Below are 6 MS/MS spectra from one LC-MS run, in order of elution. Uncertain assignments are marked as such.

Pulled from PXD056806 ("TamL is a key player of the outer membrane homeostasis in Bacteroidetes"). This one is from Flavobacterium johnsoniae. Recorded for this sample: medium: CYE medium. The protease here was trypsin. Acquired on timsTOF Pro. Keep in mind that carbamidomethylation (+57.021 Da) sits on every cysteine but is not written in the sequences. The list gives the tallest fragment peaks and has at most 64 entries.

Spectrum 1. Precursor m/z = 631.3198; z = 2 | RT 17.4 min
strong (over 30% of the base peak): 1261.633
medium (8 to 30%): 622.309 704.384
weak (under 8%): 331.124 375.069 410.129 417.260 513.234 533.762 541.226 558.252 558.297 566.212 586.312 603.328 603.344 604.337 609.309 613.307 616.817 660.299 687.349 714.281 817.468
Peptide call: no peptide assigned

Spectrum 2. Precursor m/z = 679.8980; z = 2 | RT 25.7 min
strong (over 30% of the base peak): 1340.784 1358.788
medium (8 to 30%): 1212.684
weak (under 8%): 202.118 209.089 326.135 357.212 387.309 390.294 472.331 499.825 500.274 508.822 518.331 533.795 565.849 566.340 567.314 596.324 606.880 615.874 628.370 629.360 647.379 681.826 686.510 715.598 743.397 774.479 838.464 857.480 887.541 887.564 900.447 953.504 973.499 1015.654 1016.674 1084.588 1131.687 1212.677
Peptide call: unknown

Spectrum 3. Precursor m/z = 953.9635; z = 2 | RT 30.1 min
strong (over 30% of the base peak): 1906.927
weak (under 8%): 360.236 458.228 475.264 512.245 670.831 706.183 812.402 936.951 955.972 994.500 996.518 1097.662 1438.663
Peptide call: no reliable match

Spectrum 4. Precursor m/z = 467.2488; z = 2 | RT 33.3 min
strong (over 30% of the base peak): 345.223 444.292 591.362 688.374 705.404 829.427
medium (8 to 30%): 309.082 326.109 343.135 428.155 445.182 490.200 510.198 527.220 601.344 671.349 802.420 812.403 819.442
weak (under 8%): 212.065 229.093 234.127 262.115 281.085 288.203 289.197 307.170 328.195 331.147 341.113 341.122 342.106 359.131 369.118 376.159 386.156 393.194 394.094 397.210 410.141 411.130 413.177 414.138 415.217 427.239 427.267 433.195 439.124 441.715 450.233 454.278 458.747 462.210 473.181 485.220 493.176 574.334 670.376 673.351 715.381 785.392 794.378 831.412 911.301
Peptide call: unknown

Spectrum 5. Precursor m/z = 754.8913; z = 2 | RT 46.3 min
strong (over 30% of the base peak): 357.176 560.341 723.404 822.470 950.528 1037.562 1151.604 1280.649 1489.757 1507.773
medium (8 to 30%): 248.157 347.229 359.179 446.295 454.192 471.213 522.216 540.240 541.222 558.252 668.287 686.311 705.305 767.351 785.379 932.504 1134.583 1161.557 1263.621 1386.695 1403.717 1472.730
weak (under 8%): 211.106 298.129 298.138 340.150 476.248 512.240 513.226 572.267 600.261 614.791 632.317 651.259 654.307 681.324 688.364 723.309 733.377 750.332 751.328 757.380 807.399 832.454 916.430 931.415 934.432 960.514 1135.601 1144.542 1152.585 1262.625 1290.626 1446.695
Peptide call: unassigned
Part of the spectrum fits: NLENSQVYNVVTK, charge 2, m/z 754.39; its peaks: 347.229 [y3+] | 357.176 [b3+] | 446.295 [y4+] | 558.252 [b5+] | 560.341 [y5+] | 686.311 [b6+] | 723.404 [y6+] | 785.379 [b7+] | 822.470 [y7+] | 950.528 [y8+] | 1037.562 [y9+] | 1151.604 [y10+] | 1161.557 [b10+] | 1280.649 [y11+]

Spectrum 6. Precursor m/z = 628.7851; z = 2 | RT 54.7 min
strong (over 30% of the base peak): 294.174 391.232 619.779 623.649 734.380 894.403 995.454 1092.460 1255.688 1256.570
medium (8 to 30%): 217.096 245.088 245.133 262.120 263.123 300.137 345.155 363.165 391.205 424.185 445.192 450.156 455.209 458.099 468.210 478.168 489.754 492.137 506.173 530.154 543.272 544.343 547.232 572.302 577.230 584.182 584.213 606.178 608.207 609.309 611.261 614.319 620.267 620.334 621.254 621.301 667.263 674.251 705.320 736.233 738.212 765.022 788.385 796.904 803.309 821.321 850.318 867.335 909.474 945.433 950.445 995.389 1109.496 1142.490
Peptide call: unknown